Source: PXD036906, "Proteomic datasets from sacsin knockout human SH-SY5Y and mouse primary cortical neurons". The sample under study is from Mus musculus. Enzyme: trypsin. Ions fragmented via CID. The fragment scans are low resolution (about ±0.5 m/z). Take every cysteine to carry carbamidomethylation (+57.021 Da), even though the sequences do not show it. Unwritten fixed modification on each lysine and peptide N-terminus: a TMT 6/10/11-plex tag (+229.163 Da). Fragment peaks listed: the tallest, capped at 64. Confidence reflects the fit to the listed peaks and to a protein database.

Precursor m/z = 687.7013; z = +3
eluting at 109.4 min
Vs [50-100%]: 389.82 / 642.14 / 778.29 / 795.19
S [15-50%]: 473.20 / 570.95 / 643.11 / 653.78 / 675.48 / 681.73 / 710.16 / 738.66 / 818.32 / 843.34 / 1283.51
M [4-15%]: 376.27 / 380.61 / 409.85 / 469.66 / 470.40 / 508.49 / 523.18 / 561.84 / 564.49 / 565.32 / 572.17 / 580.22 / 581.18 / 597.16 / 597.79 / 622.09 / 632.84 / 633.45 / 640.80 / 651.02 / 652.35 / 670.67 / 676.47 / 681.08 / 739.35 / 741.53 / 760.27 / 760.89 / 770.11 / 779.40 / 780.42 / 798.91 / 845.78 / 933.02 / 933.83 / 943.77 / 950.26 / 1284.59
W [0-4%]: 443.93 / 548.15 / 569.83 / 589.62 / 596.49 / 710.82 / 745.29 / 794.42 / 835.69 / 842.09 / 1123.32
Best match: TIQFVDW(kyn)CPTGFK, probability 90%
Elemental formula: C90[13C]8H147N19[15N]2O25S
Precursor error: +0.7 ppm
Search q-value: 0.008
Neutral mass: 2060.082 Da
Residues whose order the peaks leave open: T1-Q3, F4-V5, D6-W7, P9-T10
Assigned peaks:
376.27  y1+
389.82  y5++
409.85  b5++
469.66  y6++
523.18  y2+
580.22  y3+
581.18  y3+ isotope
622.09  y8++
633.45  b8-H2O++
642.14  b8++
745.29  y10++
760.27  y5-H2O+
760.89  b11-H2O++
778.29  y5+
779.40  y5+ isotope
818.32  b5+
843.34  b12++
1123.32  b7+
1283.51  b8+
1284.59  b8+ isotope